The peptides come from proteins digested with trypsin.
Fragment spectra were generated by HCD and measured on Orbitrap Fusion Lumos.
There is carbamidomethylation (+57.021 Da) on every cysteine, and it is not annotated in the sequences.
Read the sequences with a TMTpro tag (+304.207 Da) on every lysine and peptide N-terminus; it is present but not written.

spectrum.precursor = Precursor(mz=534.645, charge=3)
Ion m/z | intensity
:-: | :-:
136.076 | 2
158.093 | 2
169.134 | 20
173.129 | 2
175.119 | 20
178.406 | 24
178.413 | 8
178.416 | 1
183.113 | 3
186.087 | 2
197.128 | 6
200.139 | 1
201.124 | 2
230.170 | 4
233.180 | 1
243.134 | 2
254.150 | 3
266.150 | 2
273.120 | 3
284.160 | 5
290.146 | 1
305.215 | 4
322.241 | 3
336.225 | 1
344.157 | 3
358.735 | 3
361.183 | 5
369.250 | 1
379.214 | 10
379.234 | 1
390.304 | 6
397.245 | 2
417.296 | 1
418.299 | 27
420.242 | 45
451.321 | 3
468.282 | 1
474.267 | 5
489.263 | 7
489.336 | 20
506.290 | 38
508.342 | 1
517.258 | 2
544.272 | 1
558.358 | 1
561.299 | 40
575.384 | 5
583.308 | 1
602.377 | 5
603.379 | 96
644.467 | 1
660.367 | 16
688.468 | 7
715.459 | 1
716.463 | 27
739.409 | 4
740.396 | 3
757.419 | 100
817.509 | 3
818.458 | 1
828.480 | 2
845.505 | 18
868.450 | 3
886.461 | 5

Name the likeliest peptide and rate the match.
IANLEPVSLADR 0.99

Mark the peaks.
[(757.419, "y7"), (603.379, "b3"), (561.299, "y5"), (418.299, "b1"), (716.463, "b4"), (169.134, "int PV-CO"), (489.336, "b2"), (175.119, "y1"), (845.505, "b5"), (660.367, "y6"), (379.214, "y7^2"), (688.468, "a4"), (390.304, "a1"), (197.128, "int PV"), (474.267, "y4"), (886.461, "y8"), (575.384, "a3"), (361.183, "y3"), (284.160, "int PVS"), (305.215, "cleaved tag"), (739.409, "y7-H2O"), (740.396, "y7-NH3"), (344.157, "y3-NH3"), (868.450, "y8-H2O"), (817.509, "a5"), (273.120, "y2-NH3"), (183.113, "int SL-H2O"), (186.087, "int AN"), (158.093, "y1-NH3"), (243.134, "int LE"), (201.124, "int SL"), (173.129, "int SL-CO"), (397.245, "int PVSL"), (266.150, "int PVS-H2O"), (828.480, "b5-NH3"), (544.272, "y5-NH3"), (290.146, "y2"), (583.308, "int PVSLAD"), (468.282, "int PVSLA")]

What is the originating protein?
Exosome complex component RRP4 (EXOSC2, Q13868), residues 220 to 231.

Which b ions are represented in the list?
b1, b2, b3, b4 and b5.

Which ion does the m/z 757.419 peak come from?
m/z 757.419, ion y7, the last 7 residues (PVSLADR), charge 1+.